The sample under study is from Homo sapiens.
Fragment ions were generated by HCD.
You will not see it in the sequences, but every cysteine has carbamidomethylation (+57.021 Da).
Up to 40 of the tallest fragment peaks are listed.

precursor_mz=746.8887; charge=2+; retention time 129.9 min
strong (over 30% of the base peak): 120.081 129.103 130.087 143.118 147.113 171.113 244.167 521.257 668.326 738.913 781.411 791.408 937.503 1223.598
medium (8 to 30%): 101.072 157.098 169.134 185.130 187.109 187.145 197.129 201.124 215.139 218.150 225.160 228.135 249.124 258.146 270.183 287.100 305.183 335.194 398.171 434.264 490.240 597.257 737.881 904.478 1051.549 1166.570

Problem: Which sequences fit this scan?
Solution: GIVGN(+0.98)NGVLFSESAK
ID confidence: 90%
Next best: GIVGNN(+0.98)GVLFSESAK [10%]
Positional isomers that this scan does not fully resolve.

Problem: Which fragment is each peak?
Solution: 147.113 = y1+, 218.150 = y2+, 305.183 = y3+, 521.257 = y5+, 668.326 = y6+, 781.411 = y7+, 937.503 = y9+, 1051.549 = y10+, 1166.570 = y11+, 1223.598 = y12+, 171.113 = b2+, 270.183 = b3+, 129.103 = y1-H2O+, 130.087 = y1-NH3+, 201.124 = y2-NH3+, 143.118 = a2+, 737.881 = prec-H2O++, 157.098 = int VG, 287.100 = int GN(+0.98)N, 120.081 = immonium F

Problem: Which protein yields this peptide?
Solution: Methylcrotonoyl-CoA carboxylase beta chain, mitochondrial (MCCC2, Q9HCC0), residues 368 to 382.

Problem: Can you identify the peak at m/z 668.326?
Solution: Peak m/z 668.326 -> y6+: the last 6 residues (FSESAK), charge 1+.

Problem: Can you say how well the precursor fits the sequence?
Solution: Error in ppm: +4.0 (calculated m/z 746.8857).